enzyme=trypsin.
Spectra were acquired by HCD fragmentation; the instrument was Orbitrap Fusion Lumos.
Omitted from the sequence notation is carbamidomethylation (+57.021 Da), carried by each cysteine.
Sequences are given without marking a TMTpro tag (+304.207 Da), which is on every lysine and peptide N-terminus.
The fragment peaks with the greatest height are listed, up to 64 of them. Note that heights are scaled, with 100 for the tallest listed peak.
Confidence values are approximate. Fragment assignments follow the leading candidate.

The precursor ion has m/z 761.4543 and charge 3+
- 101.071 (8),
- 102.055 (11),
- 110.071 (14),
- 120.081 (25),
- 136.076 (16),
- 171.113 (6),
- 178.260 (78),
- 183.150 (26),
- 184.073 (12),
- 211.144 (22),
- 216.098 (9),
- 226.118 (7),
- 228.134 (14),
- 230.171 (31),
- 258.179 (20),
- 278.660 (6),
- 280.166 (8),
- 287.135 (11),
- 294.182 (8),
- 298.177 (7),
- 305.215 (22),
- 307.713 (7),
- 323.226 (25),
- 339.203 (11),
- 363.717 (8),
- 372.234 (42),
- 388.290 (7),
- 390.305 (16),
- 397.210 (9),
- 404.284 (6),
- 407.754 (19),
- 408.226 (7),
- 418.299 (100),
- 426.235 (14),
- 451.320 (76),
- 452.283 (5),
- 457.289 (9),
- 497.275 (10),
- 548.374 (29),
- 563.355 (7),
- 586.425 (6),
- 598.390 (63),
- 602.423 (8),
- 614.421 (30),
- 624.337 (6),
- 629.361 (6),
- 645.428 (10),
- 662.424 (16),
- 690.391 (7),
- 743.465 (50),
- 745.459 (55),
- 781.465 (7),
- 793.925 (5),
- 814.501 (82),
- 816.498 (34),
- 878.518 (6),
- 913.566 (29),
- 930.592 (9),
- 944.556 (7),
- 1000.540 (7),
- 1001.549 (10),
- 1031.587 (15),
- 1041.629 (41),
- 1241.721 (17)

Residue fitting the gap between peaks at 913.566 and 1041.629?
The residue mass of glutamine (Q) is 128.059, which matches the gap of 128.063.

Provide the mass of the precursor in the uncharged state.
Evaluating 3 × (m/z − 1.00728) gives 2281.341 Da.

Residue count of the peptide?
A total of 15 residues.

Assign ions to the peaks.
[(451.320, "y1 +K"), (598.390, "y2 +F"), (745.459, "y3 +F"), (816.498, "y4 +A"), (944.556, "y5 +Q"), (1031.587, "y6 +S"), (1241.721, "y8 +PL"), (418.299, "b1 +L"), (614.421, "b3 +PV"), (743.465, "b4 +E"), (814.501, "b5 +A"), (913.566, "b6 +V"), (1041.629, "b7 +Q"), (390.305, "a1"), (586.425, "a3"), (171.113, "internal AV"), (183.150, "internal PL-CO"), (211.144, "internal PL"), (216.098, "internal SQ"), (226.118, "internal QP"), (228.134, "internal VQ"), (280.166, "internal PLS-H2O"), (287.135, "internal SQA"), (298.177, "internal PLS"), (339.203, "internal QPL"), (397.210, "internal PVEA"), (426.235, "internal QPLS"), (497.275, "internal PLSQA"), (624.337, "internal PVEAVQ"), (101.071, "imm(Q)"), (102.055, "imm(E)"), (120.081, "imm(F)"), (305.215, "whole tag")]

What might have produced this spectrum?
LPVEAVQPLSQAFFK
Reliability: 0.99

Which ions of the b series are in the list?
b1, b3, b4, b5, b6 and b7.